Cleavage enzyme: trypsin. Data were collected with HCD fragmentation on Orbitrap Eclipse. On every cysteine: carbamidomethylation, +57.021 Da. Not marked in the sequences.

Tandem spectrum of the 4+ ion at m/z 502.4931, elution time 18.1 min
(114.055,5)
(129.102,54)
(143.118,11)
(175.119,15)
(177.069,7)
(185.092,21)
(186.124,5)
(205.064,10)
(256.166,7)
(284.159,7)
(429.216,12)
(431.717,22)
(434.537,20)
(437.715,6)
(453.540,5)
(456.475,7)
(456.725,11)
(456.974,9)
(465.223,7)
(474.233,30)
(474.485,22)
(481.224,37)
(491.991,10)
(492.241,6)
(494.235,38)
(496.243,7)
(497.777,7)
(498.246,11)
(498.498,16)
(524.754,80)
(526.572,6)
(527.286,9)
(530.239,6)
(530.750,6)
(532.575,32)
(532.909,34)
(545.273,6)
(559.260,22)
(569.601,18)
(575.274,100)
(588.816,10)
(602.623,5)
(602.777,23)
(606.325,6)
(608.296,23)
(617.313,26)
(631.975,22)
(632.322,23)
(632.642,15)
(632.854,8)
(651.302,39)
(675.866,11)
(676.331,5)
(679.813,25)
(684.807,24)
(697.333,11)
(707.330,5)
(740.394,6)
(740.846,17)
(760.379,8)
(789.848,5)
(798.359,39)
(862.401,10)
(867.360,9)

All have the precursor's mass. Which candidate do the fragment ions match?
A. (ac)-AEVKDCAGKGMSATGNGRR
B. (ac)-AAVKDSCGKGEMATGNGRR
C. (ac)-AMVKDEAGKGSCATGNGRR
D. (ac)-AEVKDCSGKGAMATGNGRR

B fits best. Ion types: b and y; matched: 3 for A, 19 for B, 4 for C and 4 for D.

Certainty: 0.99
Fragment assignments: y1 175.119, y8(2+) 431.717, y9(2+) 496.243, y10(2+) 524.754, y12(2+) 617.313, y13(2+) 697.333, y13(3+) 465.223, y14(2+) 740.846, y14(3+) 494.235, y15(2+) 798.359, y15(3+) 532.575, y16(2+) 862.401, y16(3+) 575.274, y17(3+) 608.296, y17(4+) 456.475, y18(3+) 631.975, y18(4+) 474.233, b1 114.055, b2 185.092, b3 284.159, b5 527.286, y15-NH3(2+) 789.848, a3 256.166, int(GK) 186.124, y17(4+)+i 456.725, y17(4+)+2i 456.974, y18(4+)+i 474.485, y15(3+)+i 532.909